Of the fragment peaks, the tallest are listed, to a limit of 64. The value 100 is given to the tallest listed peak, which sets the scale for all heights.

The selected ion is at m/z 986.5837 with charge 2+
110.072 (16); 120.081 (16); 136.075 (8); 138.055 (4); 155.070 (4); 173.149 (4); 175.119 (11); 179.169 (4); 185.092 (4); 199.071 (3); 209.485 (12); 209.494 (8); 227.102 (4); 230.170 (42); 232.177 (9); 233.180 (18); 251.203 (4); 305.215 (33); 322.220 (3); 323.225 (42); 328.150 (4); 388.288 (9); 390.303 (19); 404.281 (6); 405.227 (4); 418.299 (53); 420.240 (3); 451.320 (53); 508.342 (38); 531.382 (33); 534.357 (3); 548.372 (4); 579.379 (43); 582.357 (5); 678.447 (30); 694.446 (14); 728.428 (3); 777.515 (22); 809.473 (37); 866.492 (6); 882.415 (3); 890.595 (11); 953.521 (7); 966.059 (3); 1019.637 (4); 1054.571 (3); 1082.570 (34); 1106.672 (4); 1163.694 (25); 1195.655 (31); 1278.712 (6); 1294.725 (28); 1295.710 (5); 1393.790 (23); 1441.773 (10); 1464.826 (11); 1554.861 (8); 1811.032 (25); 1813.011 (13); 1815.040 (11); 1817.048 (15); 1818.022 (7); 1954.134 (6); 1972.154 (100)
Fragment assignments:
ion	m/z
y1	451.320
y2	508.342
y3	579.379
y4	678.447
y5	777.515
y6	890.595
y7	1019.637
y8	1106.672
y9	1163.694
y10	1278.712
y11	1441.773
y12	1554.861
b1	418.299
b2	531.382
b3	694.446
b4	809.473
b5	866.492
b6	953.521
b7	1082.570
b8	1195.655
b9	1294.725
b10	1393.790
b11	1464.826
a1	390.303
a7	1054.571
p	1972.154
immonium Y	136.075
whole tag	305.215
Assignment: [+304.2071]-LLYDGSEIVVAGK[+304.2071]
Estimated probability: 99%
Calculated mass: 1971.1538 Da | Precursor error: -0.5 ppm | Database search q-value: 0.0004 | From protein: Inter-alpha-trypsin inhibitor heavy chain H4 isoform X1 (LOC103060470, A0A9F5J9C9) | Measured neutral mass: 1971.153 Da | Residues the ladder does not order: none

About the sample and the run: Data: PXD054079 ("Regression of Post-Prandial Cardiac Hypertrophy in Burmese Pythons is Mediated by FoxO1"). This one is from Python bivittatus. Experimental condition: material: heart ventricle tissue; mixed: pooled feeding timepoints (TMT multiplex). Proteolytic enzyme: trypsin. Tandem mass spectra were obtained on Q Exactive HF-X. The software merged each recognised isotope cluster into one peak at charge 1.